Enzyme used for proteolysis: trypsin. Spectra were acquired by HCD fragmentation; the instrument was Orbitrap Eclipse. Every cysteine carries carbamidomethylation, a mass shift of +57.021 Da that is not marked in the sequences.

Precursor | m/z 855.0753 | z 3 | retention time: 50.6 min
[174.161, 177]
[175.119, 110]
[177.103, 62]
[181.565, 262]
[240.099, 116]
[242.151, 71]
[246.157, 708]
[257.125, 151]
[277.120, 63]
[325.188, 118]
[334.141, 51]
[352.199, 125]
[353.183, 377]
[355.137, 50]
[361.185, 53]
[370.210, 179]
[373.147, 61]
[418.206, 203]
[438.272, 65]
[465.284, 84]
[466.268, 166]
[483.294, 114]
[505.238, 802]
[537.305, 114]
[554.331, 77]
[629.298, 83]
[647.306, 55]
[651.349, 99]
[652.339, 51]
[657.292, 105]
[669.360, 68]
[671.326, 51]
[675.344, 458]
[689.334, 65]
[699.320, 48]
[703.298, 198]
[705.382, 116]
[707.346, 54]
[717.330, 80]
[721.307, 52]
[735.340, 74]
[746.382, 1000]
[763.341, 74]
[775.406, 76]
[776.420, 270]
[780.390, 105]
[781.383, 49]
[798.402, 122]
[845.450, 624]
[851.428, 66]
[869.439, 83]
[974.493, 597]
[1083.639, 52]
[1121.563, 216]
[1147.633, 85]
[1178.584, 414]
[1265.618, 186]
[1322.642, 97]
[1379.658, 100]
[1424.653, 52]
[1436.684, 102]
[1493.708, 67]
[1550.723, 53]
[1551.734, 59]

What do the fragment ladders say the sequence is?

The 3+ precursor ion, m/z 855.0753, has neutral mass 2562.204 Da.

From a start of water plus a proton (19.018), the y ions read from the C-terminal end:
y1 175.119: +156.101 = R
y2 246.157: +71.038 = A
y3 361.185: +115.028 = D
y4 418.206: +57.021 = G
y5 505.238: +87.032 = S
y? 675.344: +170.106 = a gap that may be A + V, or G + L/I (this step gives no order)
y? 746.382: +71.038 = A
y? 845.450: +99.068 = V
y? 974.493: +129.043 = E
y? 1121.563: +147.070 = F
y? 1178.584: +57.021 = G
y? 1265.618: +87.034 = S
y? 1322.642: +57.024 = G
y? 1379.658: +57.016 = G
y? 1436.684: +57.026 = G
y? 1493.708: +57.024 = G
y? 1550.723: +57.015 = G
From the final y ion to the full peptide (MH+): 1012.49 = residues left unassigned

b ions: N-terminus first, starting mass one proton (1.007):
b2 257.125: +256.118 = possibly Q + Q
b3 370.210: +113.085 = L/I
b4 483.294: +113.084 = L/I
b5 554.331: +71.037 = A
b6 669.360: +115.029 = D
b7 798.402: +129.042 = E
b8 869.439: +71.037 = A

Across the two ladders, b 869.439 to the complement of y 1550.723: 144.06 = a gap that may be G + S (this step gives no order)

Sequence with mass gaps: <256.118>LLADEA<144.06>GGGGGSGFEVA<170.106>SGDAR. Mass does not tell L from I, so L stands for either.

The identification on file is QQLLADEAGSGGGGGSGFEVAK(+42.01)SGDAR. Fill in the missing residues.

Gap 256.118 -> QQ (256.117)
Gap 144.06 -> GS (144.053)
Gap 170.106 -> K(+42.01) (170.106)
Its calculated mass is 2562.195 Da, and the precursor gives 2562.204.

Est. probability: 0.99
Interpreted peaks: 175.119 -> y1; 246.157 -> y2; 361.185 -> y3; 418.206 -> y4; 505.238 -> y5; 675.344 -> y6; 746.382 -> y7; 845.450 -> y8; 974.493 -> y9; 1121.563 -> y10; 1178.584 -> y11; 1265.618 -> y12; 1322.642 -> y13; 1379.658 -> y14; 1436.684 -> y15; 1493.708 -> y16; 1550.723 -> y17; 257.125 -> b2; 370.210 -> b3; 483.294 -> b4; 554.331 -> b5; 669.360 -> b6; 798.402 -> b7; 869.439 -> b8; 240.099 -> b2-17; 352.199 -> b3-18; 353.183 -> b3-17; 465.284 -> b4-18; 466.268 -> b4-17; 537.305 -> b5-17; 651.349 -> b6-18; 780.390 -> b7-18; 781.383 -> b7-17; 851.428 -> b8-18; 1424.653 -> b17-18; 242.151 -> int QL; 277.120 -> int FE; 334.141 -> int GFE; 1551.734 -> y17 isotope